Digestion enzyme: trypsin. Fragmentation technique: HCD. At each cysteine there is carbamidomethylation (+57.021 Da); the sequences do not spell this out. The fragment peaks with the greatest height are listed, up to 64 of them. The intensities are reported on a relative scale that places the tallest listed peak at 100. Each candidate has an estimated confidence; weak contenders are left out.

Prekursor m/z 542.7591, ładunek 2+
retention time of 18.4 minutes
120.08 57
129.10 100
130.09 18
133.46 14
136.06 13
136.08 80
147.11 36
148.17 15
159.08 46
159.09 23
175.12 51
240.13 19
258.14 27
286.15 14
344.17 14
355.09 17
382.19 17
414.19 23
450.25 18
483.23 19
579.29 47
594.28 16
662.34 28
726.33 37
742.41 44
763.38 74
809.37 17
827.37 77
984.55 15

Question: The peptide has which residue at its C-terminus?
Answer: The residue is arginine (R).

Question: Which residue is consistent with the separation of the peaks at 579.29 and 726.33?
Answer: A residue mass of 147.04, that of methionine (M) with oxidation, matches the observed gap of 147.04.

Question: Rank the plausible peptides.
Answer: TGVTM(+15.99)EQFR
How sure: 99%

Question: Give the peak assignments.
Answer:
- 120.08: immonium F
- 159.08: b2
- 175.12: y1
- 240.13: b3-H2O
- 258.14: b3
- 382.19: y6-CH4SO++
- 414.19: y6++
- 450.25: y3
- 483.23: y8-H2O++
- 579.29: y4
- 726.33: y5
- 763.38: y6-CH4SO
- 809.37: y6-H2O
- 827.37: y6